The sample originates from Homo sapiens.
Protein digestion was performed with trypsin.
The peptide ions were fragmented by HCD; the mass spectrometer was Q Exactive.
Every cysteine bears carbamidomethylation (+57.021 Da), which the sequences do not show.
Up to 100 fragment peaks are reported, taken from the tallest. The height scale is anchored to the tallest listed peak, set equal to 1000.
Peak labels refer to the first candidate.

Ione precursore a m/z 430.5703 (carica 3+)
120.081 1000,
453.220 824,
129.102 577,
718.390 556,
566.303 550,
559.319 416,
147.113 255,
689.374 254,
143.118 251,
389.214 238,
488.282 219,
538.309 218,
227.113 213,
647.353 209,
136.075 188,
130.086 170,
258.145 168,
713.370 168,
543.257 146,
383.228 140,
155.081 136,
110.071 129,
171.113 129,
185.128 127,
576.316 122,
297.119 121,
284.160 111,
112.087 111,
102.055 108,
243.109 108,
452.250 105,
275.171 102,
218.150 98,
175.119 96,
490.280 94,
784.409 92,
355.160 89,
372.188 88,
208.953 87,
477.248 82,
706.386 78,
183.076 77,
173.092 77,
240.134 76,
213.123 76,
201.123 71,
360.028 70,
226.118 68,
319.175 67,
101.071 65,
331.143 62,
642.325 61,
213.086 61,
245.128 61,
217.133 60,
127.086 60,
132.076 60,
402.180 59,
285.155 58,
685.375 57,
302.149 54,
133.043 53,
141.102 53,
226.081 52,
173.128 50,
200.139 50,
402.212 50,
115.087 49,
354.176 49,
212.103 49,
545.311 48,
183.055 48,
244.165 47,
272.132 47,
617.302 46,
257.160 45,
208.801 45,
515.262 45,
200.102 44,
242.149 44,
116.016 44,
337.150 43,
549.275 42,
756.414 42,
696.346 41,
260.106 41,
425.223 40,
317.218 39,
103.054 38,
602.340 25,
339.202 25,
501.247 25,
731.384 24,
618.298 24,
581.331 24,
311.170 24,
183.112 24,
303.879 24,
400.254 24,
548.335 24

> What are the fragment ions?
y1 = 147.113, y2 = 275.171, y3 = 389.214, y4 = 488.282, y5 = 559.319, y6 = 706.386, y9(2+) = 545.311, b6 = 731.384, y1-18 = 129.102, y1-17 = 130.086, y2-18 = 257.160, y2-17 = 258.145, y3-17 = 372.188, b2-18 = 183.076, b3-18 = 297.119, b4-18 = 453.220, b4-18(2+) = 227.113, b5-18 = 566.303, b6-18 = 713.370, b7-18 = 784.409, a1 = 102.055, a2 = 173.092, int AV-28 = 143.118, int AV = 171.113, int NQ = 243.109, int AVN = 285.155, Imm-Q = 101.071, Imm-R-17 = 112.087, Imm-F = 120.081

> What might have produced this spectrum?
EANRLFAVNQK - 99%